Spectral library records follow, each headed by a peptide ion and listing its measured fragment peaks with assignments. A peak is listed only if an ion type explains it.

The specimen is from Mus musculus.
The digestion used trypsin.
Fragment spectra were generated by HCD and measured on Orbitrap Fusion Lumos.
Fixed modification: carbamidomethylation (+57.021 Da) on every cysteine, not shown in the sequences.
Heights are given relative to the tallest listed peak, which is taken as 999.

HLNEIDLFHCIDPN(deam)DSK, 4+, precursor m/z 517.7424
120.080/842 "Imm-F"
129.102/143 "y1-H2O+"
147.112/162 "y1+"
223.155/120 "a2+"
234.144/293 "y2+"
251.149/292 "b2+"
347.182/163 "b3-H2O+"
349.171/149 "y3+"
365.192/115 "b3+"
464.198/175 "y4+"
494.236/999 "b4+"
526.209/169 "internal HCID"
543.242/105 "y5-H2O+"
561.252/813 "y5+"
722.346/105 "b6+"
731.323/162 "y12++"
789.358/261 "y7+"
Match probability: 0.98

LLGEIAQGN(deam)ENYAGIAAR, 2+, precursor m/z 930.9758
175.119/70 "y1+"
185.128/67 "internal IA"
187.070/140 "internal GE"
199.180/165 "a2+"
227.174/252 "b2+"
246.155/207 "y2+"
284.197/147 "b3+"
300.155/436 "internal LGE"
317.193/225 "y3+"
371.191/100 "internal GEIA"
385.245/177 "a4+"
413.239/522 "b4+"
487.301/203 "y5+"
498.328/135 "a5+"
526.324/95 "b5+"
558.333/133 "y6+"
721.396/91 "y7+"
725.417/86 "b7+"
835.441/261 "y8+"
964.489/242 "y9+"
1079.513/282 "y10+"
1118.514/179 "y11-H2O+"
1136.534/999 "y11+"
1247.568/75 "y12-NH3+"
1264.592/384 "y12+"
1335.632/566 "y13+"
1448.716/181 "y14+"
Match probability: 0.98